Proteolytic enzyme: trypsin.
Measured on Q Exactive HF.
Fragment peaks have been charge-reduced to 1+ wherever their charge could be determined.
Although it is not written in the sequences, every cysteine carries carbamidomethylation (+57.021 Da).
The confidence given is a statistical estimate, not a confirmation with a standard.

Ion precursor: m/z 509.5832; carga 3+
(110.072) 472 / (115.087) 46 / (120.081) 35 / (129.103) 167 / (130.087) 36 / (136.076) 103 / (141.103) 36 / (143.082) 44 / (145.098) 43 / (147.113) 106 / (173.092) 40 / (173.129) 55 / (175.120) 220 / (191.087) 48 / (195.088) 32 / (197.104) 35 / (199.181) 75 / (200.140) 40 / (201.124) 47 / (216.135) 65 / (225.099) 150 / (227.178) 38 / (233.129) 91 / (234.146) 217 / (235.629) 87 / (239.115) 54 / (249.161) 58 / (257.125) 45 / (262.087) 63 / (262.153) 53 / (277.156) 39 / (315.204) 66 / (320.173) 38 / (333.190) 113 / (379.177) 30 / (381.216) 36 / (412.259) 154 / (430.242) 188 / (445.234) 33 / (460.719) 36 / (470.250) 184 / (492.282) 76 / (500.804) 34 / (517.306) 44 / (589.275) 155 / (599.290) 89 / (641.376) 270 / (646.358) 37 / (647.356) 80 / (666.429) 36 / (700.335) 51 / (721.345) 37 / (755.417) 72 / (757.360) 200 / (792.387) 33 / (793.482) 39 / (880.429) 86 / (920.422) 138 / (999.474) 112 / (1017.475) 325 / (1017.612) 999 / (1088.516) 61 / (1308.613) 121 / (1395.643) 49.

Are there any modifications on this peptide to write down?
Negative.

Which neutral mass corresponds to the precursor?
Neutral mass: 1525.728 Da; formula: (m/z − 1.00728) × 3.

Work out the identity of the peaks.
| m/z | ion |
|---|---|
| 175.12 | y1 +R |
| 262.15 | y2 +S |
| 333.19 | y3 +A |
| 470.25 | y4 +H |
| 235.63 | y4++ |
| 599.29 | y5 +E |
| 700.34 | y6 +T |
| 757.36 | y7 +G |
| 379.18 | y7++ |
| 920.42 | y8 +Y |
| 460.72 | y8++ |
| 1017.48 | y9 +P |
| 1088.52 | y10 +A |
| 201.12 | b2 +IS |
| 999.47 | y9-H2O |
| 1308.61 | y12-H2O |
| 1395.64 | y13-H2O |
| 320.17 | b3-H2O |
| 173.13 | a2 |
| 110.07 | imm H |
| 136.08 | imm Y |

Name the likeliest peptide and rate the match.
  ISHTAPYGTEHASR (99%)

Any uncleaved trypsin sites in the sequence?
No.

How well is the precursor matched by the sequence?
Referenced to the computed m/z of 509.5831, the error is +0.3 ppm.

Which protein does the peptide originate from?
Nucleic acid/nucleotide deaminase of polymorphic system toxin (SRIMR7_24515, A0ABY3Z730), residues 666 to 679.

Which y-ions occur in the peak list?
y1, y2, y3, y4, y5, y6, y7, y8, y9 and y10.